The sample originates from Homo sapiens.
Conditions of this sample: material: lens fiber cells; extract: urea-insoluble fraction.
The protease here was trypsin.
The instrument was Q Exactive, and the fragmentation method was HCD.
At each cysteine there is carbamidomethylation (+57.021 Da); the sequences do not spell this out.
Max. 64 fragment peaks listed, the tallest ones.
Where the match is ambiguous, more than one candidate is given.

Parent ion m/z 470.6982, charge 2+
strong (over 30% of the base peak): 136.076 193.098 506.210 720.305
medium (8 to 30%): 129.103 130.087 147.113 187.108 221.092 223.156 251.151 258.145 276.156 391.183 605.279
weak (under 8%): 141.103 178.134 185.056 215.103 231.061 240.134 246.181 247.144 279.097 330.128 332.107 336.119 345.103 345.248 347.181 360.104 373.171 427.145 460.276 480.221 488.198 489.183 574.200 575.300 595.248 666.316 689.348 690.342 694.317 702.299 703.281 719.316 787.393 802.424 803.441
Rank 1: GYN[Deamidated]VN[Deamidated]DEK 99%
Elemental formula: C39H57N9O18 | Calculated mass: 939.3822 Da | Precursor mass error: -0.3 ppm | Intensity explained: 84% | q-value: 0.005 | Protein match: Brain acid soluble protein 1 (BASP1, P80723) | Position in protein: 11-18 | Organism: Homo sapiens | Precursor neutral mass: 939.382 Da
Annotated peaks: 147.113: y1, 276.156: y2, 391.183: y3, 506.210: y4, 605.279: y5, 720.305: y6, 221.092: b2, 336.119: b3, 129.103: y1-H2O, 130.087: y1-NH3, 258.145: y2-H2O, 373.171: y3-H2O, 488.198: y4-H2O, 489.183: y4-NH3, 702.299: y6-H2O, 703.281: y6-NH3, 193.098: a2, 187.108: int N[Deamidated]V-CO, 215.103: int N[Deamidated]V, 231.061: int N[Deamidated]D, 279.097: int YN[Deamidated], 330.128: int N[Deamidated]VN[Deamidated], 360.104: int N[Deamidated]DE, 136.076: Y immonium